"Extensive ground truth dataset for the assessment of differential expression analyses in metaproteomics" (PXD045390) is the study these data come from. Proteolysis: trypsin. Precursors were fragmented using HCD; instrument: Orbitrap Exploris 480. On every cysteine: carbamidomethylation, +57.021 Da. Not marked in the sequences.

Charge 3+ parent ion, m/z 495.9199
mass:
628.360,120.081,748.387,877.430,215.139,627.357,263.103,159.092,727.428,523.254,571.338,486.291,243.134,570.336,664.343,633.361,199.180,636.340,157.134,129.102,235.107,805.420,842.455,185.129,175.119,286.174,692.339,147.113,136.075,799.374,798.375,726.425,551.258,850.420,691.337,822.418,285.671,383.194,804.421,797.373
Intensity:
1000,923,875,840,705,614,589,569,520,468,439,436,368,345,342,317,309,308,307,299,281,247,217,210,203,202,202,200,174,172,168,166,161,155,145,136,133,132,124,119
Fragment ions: {"147.113": "y1", "523.254": "y5", "636.340": "y6", "822.418": "y7", "551.258": "b6", "664.343": "b7", "850.420": "b8", "129.102": "y1-H2O", "159.092": "immonium W"}
Assignment: THPSGALWIGTMSK, probability 90%
PTMs: none; Elemental formula: C66H104N18O19S; Intensity explained: 19%; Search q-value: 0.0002
Likely co-fragmented peptide: IEDFPIEK (2+, m/z 495.76): b2 243.134, y4 486.291, y5 633.361, y6 748.387, y7 877.430